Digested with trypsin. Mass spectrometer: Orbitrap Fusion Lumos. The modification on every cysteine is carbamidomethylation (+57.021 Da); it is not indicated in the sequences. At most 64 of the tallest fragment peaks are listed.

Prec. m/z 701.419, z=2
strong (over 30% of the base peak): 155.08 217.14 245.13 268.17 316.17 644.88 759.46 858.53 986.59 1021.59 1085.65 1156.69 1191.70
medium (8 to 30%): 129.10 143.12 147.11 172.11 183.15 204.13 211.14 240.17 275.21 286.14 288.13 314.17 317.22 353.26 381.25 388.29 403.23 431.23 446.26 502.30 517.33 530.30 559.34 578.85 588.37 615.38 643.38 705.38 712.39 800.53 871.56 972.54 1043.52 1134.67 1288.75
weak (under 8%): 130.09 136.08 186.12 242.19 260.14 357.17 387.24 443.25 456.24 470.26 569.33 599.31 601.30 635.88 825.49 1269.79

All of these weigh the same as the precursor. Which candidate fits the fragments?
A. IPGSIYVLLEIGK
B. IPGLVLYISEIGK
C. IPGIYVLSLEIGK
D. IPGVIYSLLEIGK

IPGIYVLSLEIGK, candidate C. Ion types: b and y; matched: 11 for A, 12 for B, 16 for C and 13 for D.

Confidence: very high, 99%
Annotated peaks: y1 147.11; y2 204.13; y3 317.22; y4 446.26; y5 559.34; y7 759.46; y8 858.53; y9 1021.59; y10 1134.67; y11 1191.70; y12 1288.75; y12++ 644.88; b2 211.14; b3 268.17; b4 381.25; b6 643.38; y1-H2O 129.10; y1-NH3 130.09; y2-H2O 186.12; y9-H2O++ 502.30; y12-H2O++ 635.88; b8-H2O 825.49; a2 183.15; a3 240.17; a4 353.26; a6 615.38; internal PG 155.08; internal PGIY 431.23; internal LSLE 443.25; internal PGIYV 530.30; imm(Y) 136.08